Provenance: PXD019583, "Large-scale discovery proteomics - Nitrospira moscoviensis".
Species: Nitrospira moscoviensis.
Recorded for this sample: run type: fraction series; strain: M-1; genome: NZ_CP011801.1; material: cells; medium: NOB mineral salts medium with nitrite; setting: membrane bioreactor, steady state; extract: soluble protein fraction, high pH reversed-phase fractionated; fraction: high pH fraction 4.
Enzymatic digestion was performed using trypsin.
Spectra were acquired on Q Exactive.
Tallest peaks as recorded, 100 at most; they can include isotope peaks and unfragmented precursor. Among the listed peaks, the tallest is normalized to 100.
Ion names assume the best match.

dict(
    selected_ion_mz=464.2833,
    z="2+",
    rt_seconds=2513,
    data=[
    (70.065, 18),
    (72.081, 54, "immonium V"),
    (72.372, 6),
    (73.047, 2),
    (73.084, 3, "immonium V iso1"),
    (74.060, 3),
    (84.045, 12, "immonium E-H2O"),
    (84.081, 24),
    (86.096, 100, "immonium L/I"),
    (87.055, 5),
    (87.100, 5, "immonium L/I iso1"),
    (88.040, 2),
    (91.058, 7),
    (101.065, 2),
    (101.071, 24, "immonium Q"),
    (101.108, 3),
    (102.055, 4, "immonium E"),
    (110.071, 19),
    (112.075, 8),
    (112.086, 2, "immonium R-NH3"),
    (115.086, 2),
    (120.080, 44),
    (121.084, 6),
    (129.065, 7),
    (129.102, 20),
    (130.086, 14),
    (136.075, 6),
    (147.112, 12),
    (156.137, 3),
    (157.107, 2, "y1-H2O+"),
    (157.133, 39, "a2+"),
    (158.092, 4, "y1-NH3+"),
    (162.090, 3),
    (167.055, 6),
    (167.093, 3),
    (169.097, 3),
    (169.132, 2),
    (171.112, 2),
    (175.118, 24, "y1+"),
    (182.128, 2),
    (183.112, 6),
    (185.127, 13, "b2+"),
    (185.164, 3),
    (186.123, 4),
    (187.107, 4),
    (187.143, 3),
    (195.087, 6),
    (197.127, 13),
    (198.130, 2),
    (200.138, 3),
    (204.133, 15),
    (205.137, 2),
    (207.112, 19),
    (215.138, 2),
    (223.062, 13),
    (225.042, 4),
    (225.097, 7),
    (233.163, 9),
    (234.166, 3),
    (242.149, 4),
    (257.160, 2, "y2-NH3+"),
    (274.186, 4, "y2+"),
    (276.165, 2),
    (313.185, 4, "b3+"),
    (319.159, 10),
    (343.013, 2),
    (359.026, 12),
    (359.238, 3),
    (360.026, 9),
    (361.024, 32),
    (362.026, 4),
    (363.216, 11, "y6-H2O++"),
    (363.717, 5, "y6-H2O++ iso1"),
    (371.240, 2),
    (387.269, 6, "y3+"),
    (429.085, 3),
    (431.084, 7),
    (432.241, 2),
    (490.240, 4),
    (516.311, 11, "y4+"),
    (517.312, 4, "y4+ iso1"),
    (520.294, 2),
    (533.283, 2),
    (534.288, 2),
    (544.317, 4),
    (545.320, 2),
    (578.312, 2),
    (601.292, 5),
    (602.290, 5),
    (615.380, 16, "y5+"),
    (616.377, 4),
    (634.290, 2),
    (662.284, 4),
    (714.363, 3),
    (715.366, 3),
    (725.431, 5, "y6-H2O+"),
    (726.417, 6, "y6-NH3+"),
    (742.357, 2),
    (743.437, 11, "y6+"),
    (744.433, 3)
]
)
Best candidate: ALQVELVR (confident)
Precursor mass error: -3.1 ppm
Bond coverage: 6 of 7